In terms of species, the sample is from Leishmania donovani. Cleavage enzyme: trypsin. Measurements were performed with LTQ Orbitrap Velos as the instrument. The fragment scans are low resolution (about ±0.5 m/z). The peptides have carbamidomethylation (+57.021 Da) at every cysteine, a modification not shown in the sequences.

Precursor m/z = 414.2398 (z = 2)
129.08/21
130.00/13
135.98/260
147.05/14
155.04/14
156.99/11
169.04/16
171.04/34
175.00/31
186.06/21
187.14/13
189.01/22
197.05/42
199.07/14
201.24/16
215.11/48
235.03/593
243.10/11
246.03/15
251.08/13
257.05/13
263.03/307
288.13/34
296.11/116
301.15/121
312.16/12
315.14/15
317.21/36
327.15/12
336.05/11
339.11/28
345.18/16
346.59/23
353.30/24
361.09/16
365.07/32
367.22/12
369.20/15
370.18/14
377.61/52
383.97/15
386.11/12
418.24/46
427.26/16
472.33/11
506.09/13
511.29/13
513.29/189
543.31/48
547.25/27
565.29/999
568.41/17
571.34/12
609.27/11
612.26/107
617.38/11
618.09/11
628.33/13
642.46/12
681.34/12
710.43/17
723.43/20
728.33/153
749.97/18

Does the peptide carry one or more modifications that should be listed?
Nope.

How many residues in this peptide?
A total of 7 residues.

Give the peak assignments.
mz,ion
317.21,y(3) +GLK
418.24,y(4) +T
565.29,y(5) +F
728.33,y(6) +Y
263.03,b(2) +VY
129.08,y(1)-H2O
547.25,y(5)-H2O
235.03,a(2)
135.98,immonium Y

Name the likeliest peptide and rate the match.
VYFTGLK
P(correct): 0.99
Alternatives: none close

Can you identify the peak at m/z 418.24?
The peak at m/z 418.24 belongs to y(4), i.e. the last 4 residues (TGLK), charge 1+.

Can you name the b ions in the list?
b2.

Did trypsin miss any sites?
None present.